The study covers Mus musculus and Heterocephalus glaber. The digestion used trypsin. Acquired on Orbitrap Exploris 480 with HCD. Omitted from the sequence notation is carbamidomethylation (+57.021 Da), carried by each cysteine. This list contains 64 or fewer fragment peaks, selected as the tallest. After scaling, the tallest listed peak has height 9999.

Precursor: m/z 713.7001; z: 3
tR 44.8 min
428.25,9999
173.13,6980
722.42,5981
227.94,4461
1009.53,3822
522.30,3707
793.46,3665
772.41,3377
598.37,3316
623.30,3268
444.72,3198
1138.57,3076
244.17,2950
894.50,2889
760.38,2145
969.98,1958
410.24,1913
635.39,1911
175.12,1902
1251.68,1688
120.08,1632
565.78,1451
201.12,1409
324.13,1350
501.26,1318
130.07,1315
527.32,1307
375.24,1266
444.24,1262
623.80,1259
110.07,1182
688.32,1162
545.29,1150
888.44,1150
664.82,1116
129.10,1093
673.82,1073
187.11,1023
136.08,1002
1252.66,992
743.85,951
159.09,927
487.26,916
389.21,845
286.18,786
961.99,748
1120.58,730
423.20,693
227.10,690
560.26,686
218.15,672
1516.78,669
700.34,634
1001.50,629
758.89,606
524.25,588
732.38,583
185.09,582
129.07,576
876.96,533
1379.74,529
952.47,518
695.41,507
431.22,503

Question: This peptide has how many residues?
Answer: The peptide has 19 residues.

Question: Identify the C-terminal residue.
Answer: That is arginine (R).

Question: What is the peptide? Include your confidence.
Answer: {"SLGEHVHQLEDTASIFSLR": "confident, 99%"}

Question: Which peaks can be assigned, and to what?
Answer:
110.07	immonium H
120.08	immonium F
173.13	a2
175.12	y1
201.12	b2
324.13	internal GEH
375.24	y3
423.20	internal GEHV
444.72	b8++
501.26	b9++
522.30	y4
524.25	b5
565.78	b10++
635.39	y5
664.82	b12-H2O++
673.82	b12++
700.34	b13-H2O++
722.42	y6
732.38	a7
743.85	b14-H2O++
758.89	y13++
760.38	b7
793.46	y7
876.96	y15++
888.44	b8
894.50	y8
969.98	y17++
1009.53	y9
1120.58	y10-H2O
1138.57	y10
1251.68	y11
1379.74	y12
1516.78	y13

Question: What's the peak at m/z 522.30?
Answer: It is y4 at m/z 522.30: the last 4 residues (FSLR), charge 1+.

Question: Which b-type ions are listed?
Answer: b2, b5, b7, b8, b9, b10 and b12.

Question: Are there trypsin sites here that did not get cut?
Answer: Count: 0.